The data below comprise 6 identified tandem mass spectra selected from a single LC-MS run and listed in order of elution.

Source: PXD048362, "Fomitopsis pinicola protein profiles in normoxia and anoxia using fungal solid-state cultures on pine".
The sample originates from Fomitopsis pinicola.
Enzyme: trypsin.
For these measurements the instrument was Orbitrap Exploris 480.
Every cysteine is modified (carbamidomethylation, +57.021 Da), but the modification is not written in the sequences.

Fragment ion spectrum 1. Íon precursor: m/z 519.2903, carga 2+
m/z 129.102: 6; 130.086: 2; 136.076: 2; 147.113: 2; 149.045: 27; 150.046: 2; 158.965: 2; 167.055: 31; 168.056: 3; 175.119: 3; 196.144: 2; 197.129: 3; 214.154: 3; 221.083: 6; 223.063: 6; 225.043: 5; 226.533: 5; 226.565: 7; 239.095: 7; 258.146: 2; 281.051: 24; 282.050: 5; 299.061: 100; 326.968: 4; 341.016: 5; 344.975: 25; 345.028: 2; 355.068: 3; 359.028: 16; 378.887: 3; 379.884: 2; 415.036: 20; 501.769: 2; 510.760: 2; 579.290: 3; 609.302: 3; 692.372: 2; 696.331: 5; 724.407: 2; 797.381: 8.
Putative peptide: (ac)-ATVHQIAQK [0.90]
Mods: acetylation on the N-terminus
Calculated monoisotopic mass: 1036.5665 Da
Precursor error: -0.5 ppm
Explained intensity: 5%
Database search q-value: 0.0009
Peak labels: 129.102: y1-18, 130.086: y1-17, 147.113: y1, 258.146: y2-17, 579.290: b5, 692.372: b6, 724.407: y6

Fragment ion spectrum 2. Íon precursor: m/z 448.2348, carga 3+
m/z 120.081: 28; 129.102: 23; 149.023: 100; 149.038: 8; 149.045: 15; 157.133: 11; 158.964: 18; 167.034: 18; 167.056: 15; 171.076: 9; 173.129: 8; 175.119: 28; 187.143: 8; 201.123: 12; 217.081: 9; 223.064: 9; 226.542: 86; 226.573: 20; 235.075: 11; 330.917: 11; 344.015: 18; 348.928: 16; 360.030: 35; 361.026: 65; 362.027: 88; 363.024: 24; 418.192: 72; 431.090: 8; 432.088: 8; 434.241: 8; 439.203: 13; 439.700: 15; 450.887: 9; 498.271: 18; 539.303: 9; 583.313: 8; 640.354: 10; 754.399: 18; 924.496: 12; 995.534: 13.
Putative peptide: ISM(ox)AGLNTHNIR [0.90]
Mods: oxidation on M3
Calculated monoisotopic mass: 1341.6823 Da
Precursor error: +0.2 ppm
Explained intensity: 15%
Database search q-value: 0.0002
Peak labels: 173.129: a2, 175.119: y1, 201.123: b2, 434.241: y7(2+), 498.271: y9(2+), 539.303: y4, 640.354: y5, 754.399: y6, 924.496: y8, 995.534: y9

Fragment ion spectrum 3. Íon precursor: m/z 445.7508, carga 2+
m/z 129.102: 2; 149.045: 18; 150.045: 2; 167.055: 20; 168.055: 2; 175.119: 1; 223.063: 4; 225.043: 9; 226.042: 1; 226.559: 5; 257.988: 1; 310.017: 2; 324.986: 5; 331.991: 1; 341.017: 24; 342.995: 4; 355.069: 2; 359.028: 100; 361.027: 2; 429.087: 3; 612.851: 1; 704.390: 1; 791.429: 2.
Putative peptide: VSDKEKGK [0.90]
Mods: none
Calculated monoisotopic mass: 889.4869 Da
Precursor error: +0.2 ppm
Explained intensity: 2%
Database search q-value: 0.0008
Peak labels: 129.102: y1-18, 704.390: y6, 791.429: y7

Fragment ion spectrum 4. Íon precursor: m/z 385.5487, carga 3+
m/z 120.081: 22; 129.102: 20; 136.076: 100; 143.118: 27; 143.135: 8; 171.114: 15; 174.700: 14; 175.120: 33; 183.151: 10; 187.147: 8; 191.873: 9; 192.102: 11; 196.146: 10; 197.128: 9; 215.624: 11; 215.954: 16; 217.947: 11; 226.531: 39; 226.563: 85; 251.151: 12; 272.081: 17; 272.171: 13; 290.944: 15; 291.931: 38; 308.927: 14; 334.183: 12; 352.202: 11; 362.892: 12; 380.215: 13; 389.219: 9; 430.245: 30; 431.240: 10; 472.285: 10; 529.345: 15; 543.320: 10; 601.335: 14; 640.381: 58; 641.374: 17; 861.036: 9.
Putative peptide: YTIHPLPSAR [0.99]
Mods: none
Calculated monoisotopic mass: 1153.6244 Da
Precursor error: -0.1 ppm
Explained intensity: 36%
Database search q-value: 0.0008
Peak labels: 136.076: immonium Y, 175.120: y1, 215.624: y4(2+), 272.171: y5(2+), 352.202: int TIH, 380.215: y7-18(2+), 389.219: y7(2+), 430.245: y4, 543.320: y5, 640.381: y6

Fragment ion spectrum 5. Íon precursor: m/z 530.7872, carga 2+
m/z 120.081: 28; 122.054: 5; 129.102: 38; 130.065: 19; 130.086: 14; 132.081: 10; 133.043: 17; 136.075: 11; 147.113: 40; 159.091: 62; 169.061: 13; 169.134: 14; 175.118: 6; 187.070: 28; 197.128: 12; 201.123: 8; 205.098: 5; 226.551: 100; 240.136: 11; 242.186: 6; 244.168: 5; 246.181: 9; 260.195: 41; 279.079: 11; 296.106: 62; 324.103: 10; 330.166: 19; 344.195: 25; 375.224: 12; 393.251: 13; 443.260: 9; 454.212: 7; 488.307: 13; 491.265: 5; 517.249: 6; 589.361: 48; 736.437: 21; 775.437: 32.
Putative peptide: EGVWTIDLK [0.99]
Mods: none
Calculated monoisotopic mass: 1059.5601 Da
Precursor error: -0.2 ppm
Explained intensity: 47%
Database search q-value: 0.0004
Peak labels: 129.102: y1-18, 130.086: y1-17, 147.113: y1, 159.091: immonium W, 169.061: b2-18, 187.070: b2, 242.186: y2-18, 260.195: y2, 330.166: int TID, 375.224: y3, 454.212: b4-18, 488.307: y4, 589.361: y5, 775.437: y6

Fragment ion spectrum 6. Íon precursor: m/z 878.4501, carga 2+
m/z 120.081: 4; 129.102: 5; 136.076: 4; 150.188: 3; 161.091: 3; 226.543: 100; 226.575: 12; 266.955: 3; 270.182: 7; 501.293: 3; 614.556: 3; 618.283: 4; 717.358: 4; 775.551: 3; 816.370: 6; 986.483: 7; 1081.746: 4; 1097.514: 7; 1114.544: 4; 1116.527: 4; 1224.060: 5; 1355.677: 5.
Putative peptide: GVLMGAIQGLFCAQYK [0.90]
Mods: only the fixed ones
Calculated monoisotopic mass: 1754.8848 Da
Precursor error: +0.5 ppm
Explained intensity: 24%
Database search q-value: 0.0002
Peak labels: 120.081: immonium F, 129.102: a2, 136.076: immonium Y, 270.182: b3, 816.370: y6, 986.483: y8, 1097.514: y9-17, 1114.544: y9, 1355.677: y12